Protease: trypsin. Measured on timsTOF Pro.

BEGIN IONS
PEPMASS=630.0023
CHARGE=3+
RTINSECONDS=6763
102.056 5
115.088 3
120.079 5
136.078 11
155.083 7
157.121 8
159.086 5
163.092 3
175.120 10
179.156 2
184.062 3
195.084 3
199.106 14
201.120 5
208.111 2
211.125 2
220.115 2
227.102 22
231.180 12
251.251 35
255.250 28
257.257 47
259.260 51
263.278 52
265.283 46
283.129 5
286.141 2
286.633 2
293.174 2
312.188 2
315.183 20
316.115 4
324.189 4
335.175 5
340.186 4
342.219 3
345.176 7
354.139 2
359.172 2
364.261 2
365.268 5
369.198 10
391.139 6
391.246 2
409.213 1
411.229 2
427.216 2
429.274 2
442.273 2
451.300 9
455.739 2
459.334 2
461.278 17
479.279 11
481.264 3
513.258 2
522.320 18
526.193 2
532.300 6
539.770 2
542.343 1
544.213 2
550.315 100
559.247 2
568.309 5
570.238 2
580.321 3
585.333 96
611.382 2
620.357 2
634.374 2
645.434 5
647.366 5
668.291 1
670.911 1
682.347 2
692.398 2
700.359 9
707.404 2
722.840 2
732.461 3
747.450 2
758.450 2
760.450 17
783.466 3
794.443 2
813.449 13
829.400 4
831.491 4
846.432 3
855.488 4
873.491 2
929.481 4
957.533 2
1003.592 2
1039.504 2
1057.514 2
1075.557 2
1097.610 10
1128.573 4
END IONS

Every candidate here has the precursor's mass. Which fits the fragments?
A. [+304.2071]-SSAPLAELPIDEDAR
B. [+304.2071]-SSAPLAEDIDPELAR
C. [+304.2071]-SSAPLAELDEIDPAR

Answer: B

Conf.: 99%
Interpreted peaks: 102.06 -> immonium E, 175.12 -> y1, 293.17 -> y5(2+), 316.12 -> internal AED, 340.19 -> internal PEL, 342.22 -> y3-NH3, 455.74 -> y8-H2O(2+), 479.28 -> b2, 522.32 -> a3, 532.30 -> b3-H2O, 550.32 -> b3, 568.31 -> y5-NH3, 585.33 -> y5, 647.37 -> b4, 682.35 -> y6-H2O, 700.36 -> y6, 732.46 -> a5, 760.45 -> b5, 813.45 -> y7, 831.49 -> b6, 1039.50 -> y9-H2O, 1057.51 -> y9, 1075.56 -> b8